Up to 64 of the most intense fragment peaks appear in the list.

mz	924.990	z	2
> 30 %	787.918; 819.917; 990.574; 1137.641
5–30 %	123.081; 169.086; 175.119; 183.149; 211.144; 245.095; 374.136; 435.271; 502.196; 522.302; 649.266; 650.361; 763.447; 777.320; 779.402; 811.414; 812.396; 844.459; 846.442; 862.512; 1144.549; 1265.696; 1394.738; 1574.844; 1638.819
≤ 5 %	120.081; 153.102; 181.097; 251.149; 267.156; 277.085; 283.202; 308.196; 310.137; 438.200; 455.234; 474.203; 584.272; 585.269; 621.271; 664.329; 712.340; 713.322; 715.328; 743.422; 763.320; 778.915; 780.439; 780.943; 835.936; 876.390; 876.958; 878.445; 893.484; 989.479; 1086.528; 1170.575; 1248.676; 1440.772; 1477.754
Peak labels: 819.917 = y13²⁺; 787.918 = y13-CH4SO²⁺; 1137.641 = y9; 990.574 = y8; 763.447 = y6; 1394.738 = y11; 1265.696 = y10; 650.361 = y5; 245.095 = internal PM(+15.99); 502.196 = internal PM(+15.99)EQ; 862.512 = y7; 522.302 = y4; 374.136 = internal PM(+15.99)E; 183.149 = a2; 811.414 = y13-NH3²⁺; 175.119 = y1; 1638.819 = y13; 211.144 = b2; 777.320 = internal PM(+15.99)EQFQ; 649.266 = internal PM(+15.99)EQF; 435.271 = y3; 120.081 = Imm-F; 1086.528 = b9; 584.272 = b5; 1248.676 = y10-NH3; 712.340 = b6; 455.234 = b4; 308.196 = b3; 277.085 = internal M(+15.99)E
Proposed peptide: PLPM(+15.99)EQFQVIQSFLR
Certainty: confident
Close rivals: none in contention
Chemical formula: C85H133N21O23S; Theoretical neutral mass: 1847.9604 Da; Intensity explained: 79%; From protein: Paladin (PALD1, Q9ULE6); Position in protein: 349-363; Measured neutral mass: 1847.965 Da

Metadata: Biological source: Homo sapiens. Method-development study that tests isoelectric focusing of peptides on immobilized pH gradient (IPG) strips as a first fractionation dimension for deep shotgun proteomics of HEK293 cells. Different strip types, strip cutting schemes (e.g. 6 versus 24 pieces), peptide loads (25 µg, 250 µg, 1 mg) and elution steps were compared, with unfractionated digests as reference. Conditions of this sample: run type: fraction series; strain: HEK293; material: cells; fraction: 14. Proteins were subjected to digestion with trypsin. Tandem mass spectra were obtained by HCD.